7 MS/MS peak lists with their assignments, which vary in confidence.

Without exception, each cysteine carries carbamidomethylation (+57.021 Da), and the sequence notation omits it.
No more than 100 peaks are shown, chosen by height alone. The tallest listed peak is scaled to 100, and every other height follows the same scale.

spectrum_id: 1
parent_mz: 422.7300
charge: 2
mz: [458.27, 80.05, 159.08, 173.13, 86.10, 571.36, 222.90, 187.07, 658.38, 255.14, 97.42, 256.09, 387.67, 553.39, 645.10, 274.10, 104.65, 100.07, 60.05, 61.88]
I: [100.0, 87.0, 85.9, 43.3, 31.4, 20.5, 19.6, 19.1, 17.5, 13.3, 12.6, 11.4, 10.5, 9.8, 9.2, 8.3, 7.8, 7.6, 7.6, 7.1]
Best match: DASISVPR
ID confidence: 0.90
Formula: C35H61N11O13 | Precursor mass error: +0.5 ppm | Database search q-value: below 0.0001 | From protein: Putative transcriptional regulator, AsnC family (NVIE_029960, A0A060HP53) | Organism: Nitrososphaera viennensis | Precursor neutral mass: 843.445 Da
Annotated peaks: y4 at 458.27 | a2 at 159.08 | imm L/I at 86.10 | y5 at 571.36 | b2 at 187.07 | y6 at 658.38 | y2-NH3 at 255.14 | b3-H2O at 256.09 | b3 at 274.10

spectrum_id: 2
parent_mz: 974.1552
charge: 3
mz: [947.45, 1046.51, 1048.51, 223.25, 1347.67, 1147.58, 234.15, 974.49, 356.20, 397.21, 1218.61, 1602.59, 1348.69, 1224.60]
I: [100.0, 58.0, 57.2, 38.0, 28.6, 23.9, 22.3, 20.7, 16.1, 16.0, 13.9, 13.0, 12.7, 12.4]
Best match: SGQRDYDIIVAGGGLAGMIVGTSAAYYSK
ID confidence: 0.90
Formula: C128H202N34O42S | Precursor mass error: +0.0 ppm | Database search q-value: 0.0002 | From protein: Putative digeranylgeranylglycerophospholipid reductase (NVIE_012510, A0A060HFV5) | Organism: Nitrososphaera viennensis | Precursor neutral mass: 2919.444 Da
Annotated peaks: y9 at 947.45 | y10 at 1046.51 | b9 at 1048.51 | y13 at 1347.67 | b10 at 1147.58 | y2 at 234.15 | y3 at 397.21 | b11 at 1218.61

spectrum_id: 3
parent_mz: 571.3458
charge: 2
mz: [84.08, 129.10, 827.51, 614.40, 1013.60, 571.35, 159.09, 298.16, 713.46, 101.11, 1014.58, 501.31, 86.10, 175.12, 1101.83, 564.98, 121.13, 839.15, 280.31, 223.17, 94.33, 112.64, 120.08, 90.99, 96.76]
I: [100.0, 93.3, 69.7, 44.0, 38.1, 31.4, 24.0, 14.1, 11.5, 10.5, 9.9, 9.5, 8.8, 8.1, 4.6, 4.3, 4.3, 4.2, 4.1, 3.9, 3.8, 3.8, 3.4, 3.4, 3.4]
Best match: KWNVLVAGVR
ID confidence: 0.99
Formula: C53H88N16O12 | Precursor mass error: +0.2 ppm | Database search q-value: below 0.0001 | From protein: MoaD/ThiS family protein (NVIE_010180, A0A060HF07) | Organism: Nitrososphaera viennensis | Precursor neutral mass: 1140.677 Da
Annotated peaks: imm K-NH3 at 84.08 | y8 at 827.51 | y6 at 614.40 | y9 at 1013.60 | prec 2+ at 571.35 | imm W at 159.09 | b2-NH3 at 298.16 | y7 at 713.46 | a1 at 101.11 | y5 at 501.31 | imm L/I at 86.10 | y1 at 175.12

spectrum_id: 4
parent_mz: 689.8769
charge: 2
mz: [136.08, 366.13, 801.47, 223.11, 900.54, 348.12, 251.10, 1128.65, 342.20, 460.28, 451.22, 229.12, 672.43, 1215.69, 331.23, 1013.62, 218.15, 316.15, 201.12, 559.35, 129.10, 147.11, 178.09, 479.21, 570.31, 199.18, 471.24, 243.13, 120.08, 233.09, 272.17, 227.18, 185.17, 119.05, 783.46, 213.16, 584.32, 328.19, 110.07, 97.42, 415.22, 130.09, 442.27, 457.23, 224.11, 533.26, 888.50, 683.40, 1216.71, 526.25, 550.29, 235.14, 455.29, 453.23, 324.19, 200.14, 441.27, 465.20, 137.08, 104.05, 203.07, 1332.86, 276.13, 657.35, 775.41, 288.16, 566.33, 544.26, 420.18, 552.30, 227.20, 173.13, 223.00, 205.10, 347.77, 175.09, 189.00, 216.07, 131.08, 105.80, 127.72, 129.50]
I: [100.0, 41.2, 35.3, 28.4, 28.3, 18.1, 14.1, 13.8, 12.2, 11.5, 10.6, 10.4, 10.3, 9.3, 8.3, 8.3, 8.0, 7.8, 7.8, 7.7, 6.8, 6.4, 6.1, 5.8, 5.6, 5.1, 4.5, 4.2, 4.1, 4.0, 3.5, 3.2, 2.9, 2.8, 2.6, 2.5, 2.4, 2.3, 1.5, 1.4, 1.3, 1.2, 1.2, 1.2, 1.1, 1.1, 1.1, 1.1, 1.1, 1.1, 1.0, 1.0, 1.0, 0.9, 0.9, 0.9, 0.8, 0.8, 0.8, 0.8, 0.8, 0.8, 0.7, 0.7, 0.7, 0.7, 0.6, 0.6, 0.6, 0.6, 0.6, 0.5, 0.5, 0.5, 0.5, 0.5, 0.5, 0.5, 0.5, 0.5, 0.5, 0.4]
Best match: YSDLVELVELAK
ID confidence: 0.99
Formula: C63H103N13O21 | Precursor mass error: +0.1 ppm | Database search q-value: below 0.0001 | From protein: NAD-dependent alcohol dehydrogenase (adh2, A0A060HK42) | Organism: Nitrososphaera viennensis | Precursor neutral mass: 1377.739 Da
Annotated peaks: imm Y at 136.08 | b3 at 366.13 | y7 at 801.47 | a2 at 223.11 | y8 at 900.54 | b3-H2O at 348.12 | b2 at 251.10 | y10 at 1128.65 | int. LVE at 342.20 | y4 at 460.28 | a4 at 451.22 | int. DL at 229.12 | y6 at 672.43 | y11 at 1215.69 | y3 at 331.23 | y9 at 1013.62 | y2 at 218.15 | int. SDL at 316.15 | y2-NH3 at 201.12 | y5 at 559.35 | y1-H2O at 129.10 | y1 at 147.11 | b4 at 479.21 | int. ELVE at 471.24 | int. EL at 243.13 | b2-H2O at 233.09 | int. LV-CO at 185.17 | y7-H2O at 783.46 | int. LV at 213.16 | int. DLV at 328.19 | int. SDLV at 415.22 | y1-NH3 at 130.09 | y4-H2O at 442.27 | int. DLVE at 457.23 | a2 iso1 at 224.11 | int. LVEL at 455.29 | int. LVE-H2O at 324.19 | y2-H2O at 200.14 | int. VELV at 441.27 | imm Y iso1 at 137.08 | int. SD at 203.07

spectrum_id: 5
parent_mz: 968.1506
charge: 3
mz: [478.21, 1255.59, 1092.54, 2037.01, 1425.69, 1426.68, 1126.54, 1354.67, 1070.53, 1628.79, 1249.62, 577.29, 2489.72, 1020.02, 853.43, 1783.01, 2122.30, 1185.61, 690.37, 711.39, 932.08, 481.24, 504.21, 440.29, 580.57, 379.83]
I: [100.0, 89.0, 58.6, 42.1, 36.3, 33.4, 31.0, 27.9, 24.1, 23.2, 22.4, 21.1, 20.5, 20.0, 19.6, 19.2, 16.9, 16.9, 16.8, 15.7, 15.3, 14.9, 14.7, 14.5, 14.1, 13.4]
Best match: SYKQDISLAEAASLAVECIYLVSEDK
ID confidence: 0.90
Formula: C127H204N30O45S | Precursor mass error: -0.6 ppm | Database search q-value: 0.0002 | From protein: Proteasome subunit alpha (psmA1, A0A060HMB0) | Organism: Nitrososphaera viennensis | Precursor neutral mass: 2901.430 Da
Annotated peaks: y4 at 478.21 | y10 at 1255.59 | y12 at 1425.69 | y9 at 1126.54 | y11 at 1354.67 | y5 at 577.29 | y7 at 853.43 | y6 at 690.37

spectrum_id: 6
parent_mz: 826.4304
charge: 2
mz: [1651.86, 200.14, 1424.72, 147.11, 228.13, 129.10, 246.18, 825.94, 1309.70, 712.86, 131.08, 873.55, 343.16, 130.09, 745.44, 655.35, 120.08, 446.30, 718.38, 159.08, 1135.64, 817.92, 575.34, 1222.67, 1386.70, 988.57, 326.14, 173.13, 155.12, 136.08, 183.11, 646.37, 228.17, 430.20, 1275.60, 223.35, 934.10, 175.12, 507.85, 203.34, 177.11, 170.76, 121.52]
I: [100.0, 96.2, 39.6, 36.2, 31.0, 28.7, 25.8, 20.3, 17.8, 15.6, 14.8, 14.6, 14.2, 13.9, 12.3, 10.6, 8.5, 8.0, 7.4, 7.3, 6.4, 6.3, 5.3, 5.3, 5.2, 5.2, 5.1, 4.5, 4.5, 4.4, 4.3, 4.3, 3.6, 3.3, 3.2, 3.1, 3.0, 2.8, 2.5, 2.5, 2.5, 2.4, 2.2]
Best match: NIDSSFDKAVESIVK
ID confidence: 0.99
Formula: C72H118N18O26 | Precursor mass error: -0.1 ppm | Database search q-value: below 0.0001 | From protein: Uncharacterized protein (NVIE_018270, A0A060HSE2) | Organism: Nitrososphaera viennensis | Precursor neutral mass: 1650.846 Da
Annotated peaks: prec at 1651.86 | a2 at 200.14 | y13 at 1424.72 | y1 at 147.11 | b2 at 228.13 | y1-H2O at 129.10 | y2 at 246.18 | y12 at 1309.70 | y13 2+ at 712.86 | y8 at 873.55 | b3 at 343.16 | y1-NH3 at 130.09 | y7 at 745.44 | y12 2+ at 655.35 | imm F at 120.08 | y4 at 446.30 | y10 at 1135.64 | prec-NH3 2+ at 817.92 | y5 at 575.34 | y11 at 1222.67 | y9 at 988.57 | b3-NH3 at 326.14 | y2-H2O at 228.17 | b4 at 430.20 | b12-H2O at 1275.60

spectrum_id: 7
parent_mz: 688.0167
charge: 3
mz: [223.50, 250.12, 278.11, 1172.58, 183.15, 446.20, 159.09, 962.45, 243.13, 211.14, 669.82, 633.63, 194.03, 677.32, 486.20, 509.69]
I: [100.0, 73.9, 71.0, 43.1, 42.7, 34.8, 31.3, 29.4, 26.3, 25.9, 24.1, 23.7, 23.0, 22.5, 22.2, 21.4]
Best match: NYSVIEIAPLYMATWKY
ID confidence: 0.60
Precursor neutral mass: 2061.028 Da
Annotated peaks: a2 at 250.12 | b2 at 278.11 | y9 at 1172.58 | int. PL-CO at 183.15 | b4-H2O at 446.20 | imm W at 159.09 | y7 at 962.45 | int. IE at 243.13 | int. PL at 211.14

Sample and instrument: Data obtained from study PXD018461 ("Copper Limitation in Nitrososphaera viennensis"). Origin (species): Nitrososphaera viennensis EN76. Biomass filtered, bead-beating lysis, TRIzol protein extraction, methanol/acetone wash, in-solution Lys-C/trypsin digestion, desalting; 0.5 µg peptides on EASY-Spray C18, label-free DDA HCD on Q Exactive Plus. Protein digestion was performed with trypsin. Tandem mass spectra were obtained on Q Exactive Plus. The peak lists were processed by MaxQuant, which moves fragments of known charge to their 1+ m/z.